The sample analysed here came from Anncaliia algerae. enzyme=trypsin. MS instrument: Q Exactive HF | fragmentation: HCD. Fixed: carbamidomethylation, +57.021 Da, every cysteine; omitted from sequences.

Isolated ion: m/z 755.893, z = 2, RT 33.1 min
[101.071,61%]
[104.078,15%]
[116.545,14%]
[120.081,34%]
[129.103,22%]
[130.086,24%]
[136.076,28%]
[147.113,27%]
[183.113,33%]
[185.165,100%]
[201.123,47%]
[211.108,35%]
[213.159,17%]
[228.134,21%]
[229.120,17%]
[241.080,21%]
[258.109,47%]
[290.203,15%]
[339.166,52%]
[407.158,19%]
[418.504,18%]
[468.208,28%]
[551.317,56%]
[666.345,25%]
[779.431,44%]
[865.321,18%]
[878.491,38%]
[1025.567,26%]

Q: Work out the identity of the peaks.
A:
y_1: 147.113
y_4: 551.317
y_5: 666.345
y_6: 779.431
y_7: 878.491
y_8: 1025.567
b_2: 229.120
y_1-H2O: 129.103
y_1-NH3: 130.086
b_2-H2O: 211.108
b_3-H2O: 339.166
b_4-H2O: 468.208
a_2: 201.123
internal VL-CO: 185.165
internal VL: 213.159
internal VQ: 228.134
internal QE: 258.109
internal DYQ: 407.158
imm(Q): 101.071
imm(F): 120.081
imm(Y): 136.076

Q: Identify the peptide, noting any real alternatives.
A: EVQEFVLDYQIK (confidence 0.99)

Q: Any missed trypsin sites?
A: None.

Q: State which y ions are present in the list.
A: y1, y4, y5, y6, y7 and y8.

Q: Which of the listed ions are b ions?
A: b2.